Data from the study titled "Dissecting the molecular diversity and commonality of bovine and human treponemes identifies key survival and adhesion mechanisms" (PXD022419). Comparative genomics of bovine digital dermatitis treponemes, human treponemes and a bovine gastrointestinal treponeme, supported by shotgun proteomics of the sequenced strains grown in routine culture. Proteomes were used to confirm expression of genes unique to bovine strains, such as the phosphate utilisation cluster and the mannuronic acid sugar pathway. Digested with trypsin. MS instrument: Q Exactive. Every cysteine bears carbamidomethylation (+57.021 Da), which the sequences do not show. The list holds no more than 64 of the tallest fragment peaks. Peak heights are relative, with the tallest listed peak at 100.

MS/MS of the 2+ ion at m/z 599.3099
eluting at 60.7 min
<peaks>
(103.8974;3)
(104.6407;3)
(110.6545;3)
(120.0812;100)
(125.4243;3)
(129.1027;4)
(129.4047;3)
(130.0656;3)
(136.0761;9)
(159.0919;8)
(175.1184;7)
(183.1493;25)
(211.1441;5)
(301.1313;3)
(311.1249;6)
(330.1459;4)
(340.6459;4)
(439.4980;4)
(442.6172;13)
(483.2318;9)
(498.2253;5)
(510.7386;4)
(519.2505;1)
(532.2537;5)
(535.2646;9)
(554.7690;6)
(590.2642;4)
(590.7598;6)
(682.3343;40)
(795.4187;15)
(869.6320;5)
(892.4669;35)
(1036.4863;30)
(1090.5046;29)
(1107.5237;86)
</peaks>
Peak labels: 175.1184 is y1 +R; 535.2646 is y4 +TQM; 682.3343 is y5 +F; 795.4187 is y6 +L; 892.4669 is b8; 183.1493 is PL-CO internal; 211.1441 is PL internal; 120.0812 is immonium F
Likeliest peptide: ASFPLFTQMR, 0.99
Mods: none
Intensity explained: 47%
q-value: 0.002
Protein match: HAMP domain-containing protein (HMPREF9195_01860, A0AA87TEF3)
Position in protein: 246-255
Stretches of unproven order: A1-P4, T7-Q8